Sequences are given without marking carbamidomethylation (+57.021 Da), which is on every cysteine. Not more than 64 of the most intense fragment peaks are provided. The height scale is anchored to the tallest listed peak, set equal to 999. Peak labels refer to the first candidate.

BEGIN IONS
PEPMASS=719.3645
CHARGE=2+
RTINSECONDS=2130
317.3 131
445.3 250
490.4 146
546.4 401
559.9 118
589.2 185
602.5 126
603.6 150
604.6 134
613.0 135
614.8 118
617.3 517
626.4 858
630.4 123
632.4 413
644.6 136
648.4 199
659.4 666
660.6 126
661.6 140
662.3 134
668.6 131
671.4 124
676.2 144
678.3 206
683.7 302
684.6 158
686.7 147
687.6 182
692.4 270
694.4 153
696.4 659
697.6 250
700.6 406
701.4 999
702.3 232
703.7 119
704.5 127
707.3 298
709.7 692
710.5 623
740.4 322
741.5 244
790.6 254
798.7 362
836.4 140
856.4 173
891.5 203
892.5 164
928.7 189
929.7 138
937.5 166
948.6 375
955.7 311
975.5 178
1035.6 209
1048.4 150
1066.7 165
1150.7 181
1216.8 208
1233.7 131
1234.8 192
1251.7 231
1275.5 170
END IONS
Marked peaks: {"y3": 317.3, "y4": 445.3, "y5": 546.4, "y6": 659.4, "y7": 790.6, "y8": 891.5, "y9": 948.6, "y10": 1035.6, "y11": 1150.7, "y12": 1251.7, "y12^2+": 626.4, "y13^2+": 676.2, "b5": 490.4, "b7": 648.4, "b12": 1234.8, "y12-H2O": 1233.7, "b7-H2O": 630.4, "b10-H2O": 975.5, "b12-H2O": 1216.8}
Suggested sequence: SVTDSGTMLTQLGK [confident]
Precursor error: -2.5 ppm; Matched intensity: 31%; Bonds covered: 12 of 13; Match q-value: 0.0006; Protein: Uncharacterized protein YceH (yceH, O34833); Protein positions: 76-89; Protein's organism: Bacillus subtilis; Termini: one end was not made by the enzyme; Stretches of unproven order: G13-K14

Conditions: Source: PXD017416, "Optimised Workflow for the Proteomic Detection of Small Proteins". The sample was obtained from Bacillus subtilis subsp. subtilis str. 168. It compares small protein enrichment on small-pore solid phase material, alternative proteases to trypsin (Lys-C, Arg-C, chymotrypsin) and a proteogenomic search database, and applies the protocol to cells grown under 14 conditions. Experimental condition: strain: 168 trp+; material: cells (intracellular proteins); extract: Lys-C digest; method: LTQ Orbitrap Elite, CID. The protein sample was treated with trypsin for digestion. Tandem mass spectra were obtained by CID. Fragment m/z values are accurate only to about 0.5.